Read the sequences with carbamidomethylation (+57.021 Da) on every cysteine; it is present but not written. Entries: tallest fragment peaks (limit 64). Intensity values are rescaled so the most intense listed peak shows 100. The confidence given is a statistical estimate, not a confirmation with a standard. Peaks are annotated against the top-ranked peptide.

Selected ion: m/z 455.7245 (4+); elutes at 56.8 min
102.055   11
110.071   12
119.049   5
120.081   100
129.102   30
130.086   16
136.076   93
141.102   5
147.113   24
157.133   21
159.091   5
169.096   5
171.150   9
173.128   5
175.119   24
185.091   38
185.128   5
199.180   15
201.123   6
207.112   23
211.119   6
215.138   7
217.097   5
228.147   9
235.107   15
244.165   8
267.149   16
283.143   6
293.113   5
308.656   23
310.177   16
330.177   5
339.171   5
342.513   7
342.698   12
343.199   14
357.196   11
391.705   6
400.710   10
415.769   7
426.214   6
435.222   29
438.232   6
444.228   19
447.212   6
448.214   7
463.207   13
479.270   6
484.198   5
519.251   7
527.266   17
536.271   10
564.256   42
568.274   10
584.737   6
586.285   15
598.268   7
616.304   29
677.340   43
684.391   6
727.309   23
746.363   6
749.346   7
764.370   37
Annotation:
m/z 147.113: y1 +K
m/z 310.177: y2 +Y
m/z 586.285: y4 +EF
m/z 749.346: y5 +Y
m/z 228.147: b2 +AR
m/z 479.270: b5 +PPG
m/z 357.196: b7++ +PH
m/z 400.710: b8++ +S
m/z 444.228: b9++ +S
m/z 536.271: b11++ +PS
m/z 129.102: y1-H2O
m/z 130.086: y1-NH3
m/z 568.274: y4-H2O
m/z 211.119: b2-NH3
m/z 391.705: b8-H2O++
m/z 435.222: b9-H2O++
m/z 527.266: b11-H2O++
m/z 185.091: int SP
m/z 293.113: int YE
m/z 102.055: imm. E
m/z 110.071: imm. H
m/z 120.081: imm. F
m/z 136.076: imm. Y
Rank 1: ARPPGPHSSPSYEFYK
Conf.: 99%
Monoisotopic mass: 1818.8689 Da; Precursor error: -0.0 ppm; Share of listed intensity explained: 50%; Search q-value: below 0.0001; Measured neutral mass: 1818.869 Da

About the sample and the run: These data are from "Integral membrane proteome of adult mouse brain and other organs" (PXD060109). The sample under study is from Mus musculus. Conditions of this sample: genotype: wild type; material: forebrain; extract: integral membrane fraction (carbonate-extracted); time: adult. The sample was digested using trypsin.